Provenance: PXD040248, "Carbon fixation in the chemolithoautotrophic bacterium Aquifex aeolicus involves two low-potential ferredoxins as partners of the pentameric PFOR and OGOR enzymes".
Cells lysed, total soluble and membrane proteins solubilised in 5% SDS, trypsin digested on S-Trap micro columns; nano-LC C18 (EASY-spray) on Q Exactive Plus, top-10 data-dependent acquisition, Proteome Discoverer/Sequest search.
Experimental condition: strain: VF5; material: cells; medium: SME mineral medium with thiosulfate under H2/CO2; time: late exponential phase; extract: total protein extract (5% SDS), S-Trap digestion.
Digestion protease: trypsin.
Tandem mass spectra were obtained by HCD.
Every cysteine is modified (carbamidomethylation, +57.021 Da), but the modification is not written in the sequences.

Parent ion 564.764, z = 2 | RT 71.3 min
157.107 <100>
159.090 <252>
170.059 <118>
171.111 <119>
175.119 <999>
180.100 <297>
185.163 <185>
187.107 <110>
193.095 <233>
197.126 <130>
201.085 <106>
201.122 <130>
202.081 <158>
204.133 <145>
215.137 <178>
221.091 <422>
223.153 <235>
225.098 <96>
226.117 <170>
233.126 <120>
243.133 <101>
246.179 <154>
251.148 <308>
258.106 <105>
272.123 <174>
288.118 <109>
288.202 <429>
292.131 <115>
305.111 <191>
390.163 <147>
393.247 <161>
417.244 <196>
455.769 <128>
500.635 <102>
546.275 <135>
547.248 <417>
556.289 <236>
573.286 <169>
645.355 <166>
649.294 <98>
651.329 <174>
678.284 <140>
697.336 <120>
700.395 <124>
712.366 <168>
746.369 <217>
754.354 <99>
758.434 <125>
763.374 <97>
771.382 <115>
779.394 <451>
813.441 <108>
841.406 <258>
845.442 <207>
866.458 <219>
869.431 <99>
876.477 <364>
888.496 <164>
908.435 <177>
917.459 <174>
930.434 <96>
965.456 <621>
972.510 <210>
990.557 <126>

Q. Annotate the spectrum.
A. 246.179 [y2], 393.247 [y3], 651.329 [y5], 779.394 [y7], 908.435 [y8], 965.456 [y9], 221.091 [b2], 193.095 [a2]

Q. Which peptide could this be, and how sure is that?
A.
- YGEGAEEFVK: confident

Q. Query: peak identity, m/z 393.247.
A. The identity of the m/z 393.247 peak is y3: the last 3 residues (FVK), charge 1+.

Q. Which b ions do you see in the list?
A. b2.

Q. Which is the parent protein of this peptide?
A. Uncharacterized protein aq_2005 (aq_2005, O67808), residues 115 to 124.

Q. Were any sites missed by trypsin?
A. The peptide contains none.